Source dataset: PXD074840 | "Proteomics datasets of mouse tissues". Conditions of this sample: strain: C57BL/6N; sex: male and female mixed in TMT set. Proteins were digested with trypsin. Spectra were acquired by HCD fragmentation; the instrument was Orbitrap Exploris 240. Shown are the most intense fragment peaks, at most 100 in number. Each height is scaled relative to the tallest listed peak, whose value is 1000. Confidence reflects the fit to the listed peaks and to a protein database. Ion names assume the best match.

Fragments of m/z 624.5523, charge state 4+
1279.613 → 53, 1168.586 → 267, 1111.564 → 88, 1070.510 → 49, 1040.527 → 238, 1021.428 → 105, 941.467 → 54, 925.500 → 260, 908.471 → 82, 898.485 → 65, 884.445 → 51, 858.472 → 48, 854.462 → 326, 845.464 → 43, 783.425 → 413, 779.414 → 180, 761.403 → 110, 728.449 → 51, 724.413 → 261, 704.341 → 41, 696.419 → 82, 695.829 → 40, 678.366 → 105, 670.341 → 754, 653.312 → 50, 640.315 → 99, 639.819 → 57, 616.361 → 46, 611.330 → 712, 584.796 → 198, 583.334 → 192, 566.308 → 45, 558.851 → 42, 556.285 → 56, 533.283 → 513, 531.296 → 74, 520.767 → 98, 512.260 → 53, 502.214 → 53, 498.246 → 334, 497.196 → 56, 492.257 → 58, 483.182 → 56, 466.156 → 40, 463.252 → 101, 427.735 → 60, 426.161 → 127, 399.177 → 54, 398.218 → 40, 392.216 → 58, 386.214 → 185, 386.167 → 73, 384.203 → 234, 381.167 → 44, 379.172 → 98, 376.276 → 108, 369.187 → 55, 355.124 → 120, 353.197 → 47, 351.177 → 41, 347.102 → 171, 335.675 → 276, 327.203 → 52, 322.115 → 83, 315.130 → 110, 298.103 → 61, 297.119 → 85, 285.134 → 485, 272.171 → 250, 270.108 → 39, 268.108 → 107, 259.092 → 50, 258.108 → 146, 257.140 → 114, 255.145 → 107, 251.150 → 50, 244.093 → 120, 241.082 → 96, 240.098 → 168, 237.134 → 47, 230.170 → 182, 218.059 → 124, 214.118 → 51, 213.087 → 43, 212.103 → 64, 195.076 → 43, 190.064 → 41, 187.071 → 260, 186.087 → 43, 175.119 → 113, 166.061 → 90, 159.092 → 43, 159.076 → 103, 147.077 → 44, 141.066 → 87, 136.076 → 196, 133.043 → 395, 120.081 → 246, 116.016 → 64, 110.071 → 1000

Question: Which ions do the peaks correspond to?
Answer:
  175.119 y1 +R
  272.171 y2 +P
  386.214 y3 +N
  533.283 y4 +F
  670.341 y5 +H
  335.675 y5 2+
  783.425 y6 +L
  392.216 y6 2+
  854.462 y7 +A
  427.735 y7 2+
  925.500 y8 +A
  463.252 y8 2+
  1040.527 y9 +D
  520.767 y9 2+
  1111.564 y10 +A
  556.285 y10 2+
  1168.586 y11 +G
  584.796 y11 2+
  285.134 b2 +FH
  384.203 b3 +V
  498.246 b4 +N
  611.330 b5 +L
  724.413 b6 +L
  884.445 b7 +C(+57.02)
  941.467 b8 +G
  1070.510 b9 +E
  255.145 y2-NH3
  369.187 y3-NH3
  653.312 y5-NH3
  908.471 y8-NH3
  1279.613 y12-NH3
  639.819 y12-H2O 2+
  640.315 y12-NH3 2+
  704.341 y13-H2O 2+
  257.140 a2
  583.334 a5
  696.419 a6
  159.076 internal GE-CO
  186.087 internal QG
  187.071 internal GE
  190.064 internal C(+57.02)G-CO
  212.103 internal NP
  214.118 internal VN
  218.059 internal C(+57.02)G
  237.134 internal HV
  240.098 internal EQ-H2O
  241.082 internal EE-H2O
  244.093 internal GAD
  251.150 internal LH
  258.108 internal EQ
  259.092 internal EE
  297.119 internal EQG-H2O
  315.130 internal EQG
  327.203 internal VNL
  347.102 internal C(+57.02)GE
  351.177 internal HVN
  386.167 internal EQGA
  398.218 internal LHF
  399.177 internal HFN
  512.260 internal LHFN
  110.071 immonium H
  120.081 immonium F
  133.043 immonium C(cam)

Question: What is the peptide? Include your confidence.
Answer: FHVNLLC(+57.02)GEEQGADAALHFNPR
Certainty: 99%

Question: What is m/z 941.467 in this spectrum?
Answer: The ion b8 gives the peak at m/z 941.467; it corresponds to the first 8 residues (FHVNLLCG), charge 1+.

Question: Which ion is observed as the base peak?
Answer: For m/z 110.071, the assignment is immonium H: the immonium ion of histidine.